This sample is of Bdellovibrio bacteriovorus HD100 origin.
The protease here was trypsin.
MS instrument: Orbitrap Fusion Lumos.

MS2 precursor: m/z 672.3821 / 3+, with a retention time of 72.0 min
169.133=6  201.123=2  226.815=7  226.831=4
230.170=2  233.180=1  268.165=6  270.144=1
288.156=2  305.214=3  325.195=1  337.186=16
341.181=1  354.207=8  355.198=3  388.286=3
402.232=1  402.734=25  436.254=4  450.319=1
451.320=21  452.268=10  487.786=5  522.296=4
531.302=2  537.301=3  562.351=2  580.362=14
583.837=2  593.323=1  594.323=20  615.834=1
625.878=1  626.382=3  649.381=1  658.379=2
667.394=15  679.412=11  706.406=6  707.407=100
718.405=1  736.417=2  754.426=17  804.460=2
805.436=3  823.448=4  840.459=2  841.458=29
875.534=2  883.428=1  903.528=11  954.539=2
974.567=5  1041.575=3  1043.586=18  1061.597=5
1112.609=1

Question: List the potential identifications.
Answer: [+304.2071]-MTGLPVASISSSEK[+304.2071] (near certain, 99%)

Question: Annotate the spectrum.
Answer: 451.320 [y1 +K[+304.2071]] | 580.362 [y2 +E] | 667.394 [y3 +S] | 754.426 [y4 +S] | 841.458 [y5 +S] | 954.539 [y6 +I] | 1041.575 [y7 +S] | 1112.609 [y8 +A] | 436.254 [b1 +[+304.2071]-M] | 537.301 [b2 +T] | 594.323 [b3 +G] | 707.407 [b4 +L] | 804.460 [b5 +P] | 903.528 [b6 +V] | 974.567 [b7 +A] | 1061.597 [b8 +S] | 562.351 [y2-H2O] | 649.381 [y3-H2O] | 325.195 [y3-H2O 2+] | 736.417 [y4-H2O] | 823.448 [y5-H2O] | 1043.586 [b8-H2O] | 679.412 [a4] | 875.534 [a6] | 201.123 [int SI] | 268.165 [int GLP] | 270.144 [int SIS-H2O] | 288.156 [int SIS] | 355.198 [int PVAS] | 305.214 [whole tag]

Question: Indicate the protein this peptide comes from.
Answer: ATP-dependent Clp protease subunit (clpA, Q6MNG8), residues 446 to 459.

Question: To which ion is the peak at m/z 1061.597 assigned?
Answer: That's b8 at m/z 1061.597, in other words the first 8 residues (MTGLPVAS), charge 1+.

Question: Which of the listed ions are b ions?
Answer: b1, b2, b3, b4, b5, b6, b7 and b8.

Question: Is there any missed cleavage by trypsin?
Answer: There are none.